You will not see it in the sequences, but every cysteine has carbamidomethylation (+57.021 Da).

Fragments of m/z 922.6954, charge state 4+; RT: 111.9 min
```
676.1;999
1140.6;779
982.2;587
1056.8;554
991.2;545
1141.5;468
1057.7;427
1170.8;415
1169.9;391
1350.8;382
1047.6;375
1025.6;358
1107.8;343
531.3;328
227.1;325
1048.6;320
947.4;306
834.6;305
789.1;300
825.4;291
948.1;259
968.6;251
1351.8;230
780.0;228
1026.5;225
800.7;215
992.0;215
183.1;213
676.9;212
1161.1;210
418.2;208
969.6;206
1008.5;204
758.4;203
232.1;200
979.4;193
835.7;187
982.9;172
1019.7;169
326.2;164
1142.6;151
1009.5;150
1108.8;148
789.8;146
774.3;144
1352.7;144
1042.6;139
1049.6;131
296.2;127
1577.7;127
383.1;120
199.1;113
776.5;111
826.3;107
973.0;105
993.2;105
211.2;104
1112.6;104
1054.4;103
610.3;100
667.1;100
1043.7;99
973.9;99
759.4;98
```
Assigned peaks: 232.1 y2, 418.2 y4, 531.3 y5, 610.3 b5-17 or b10(2+), 676.1 y13(2+), 758.4 y7, 759.4 y7 M+1, 774.3 b6, 789.1 y15(2+), 834.6 b14(2+), 947.4 b16(2+), 968.6 y9, 982.2 b17-18(2+), 991.2 b17(2+), 1008.5 b8, 1009.5 b8 M+1, 1025.6 y10, 1026.5 y10 M+1, 1047.6 b18-18(2+), 1054.4 y20(2+), 1056.8 b18(2+), 1140.6 y11, 1141.5 y11 M+1, 1169.9 b20(2+), 1350.8 y13, 1351.8 y13 M+1
Candidates, best first:
- MTEQHFPHPIQSFSPESMPEPLN[Deamidated]GPINILGEGR (confidence 90%)
- MTEQHFPHPIQSFSPESMPEPLNGPIN[Deamidated]ILGEGR (confidence 5%)
Too few site-determining ions to place the modification firmly.
Modifications: deamidation on N23 | Formula: C163H247N43O51S2 | Theoretical neutral mass: 3686.7498 Da | Mass error: +0.7 ppm | Explained intensity: 56% | Organism: Homo sapiens | Measured neutral mass: 3686.752 Da

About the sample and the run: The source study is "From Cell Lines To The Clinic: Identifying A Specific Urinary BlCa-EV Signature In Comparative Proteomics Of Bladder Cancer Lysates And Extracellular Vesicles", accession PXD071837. Organism(s): Homo sapiens. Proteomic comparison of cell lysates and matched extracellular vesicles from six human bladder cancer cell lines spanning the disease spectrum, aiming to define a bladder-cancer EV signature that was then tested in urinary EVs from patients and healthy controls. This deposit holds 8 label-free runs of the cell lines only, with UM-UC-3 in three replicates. Cleavage enzyme: trypsin. Acquired on Orbitrap Eclipse with HCD. Fragments were measured at unit resolution, so match them within 0.5 m/z.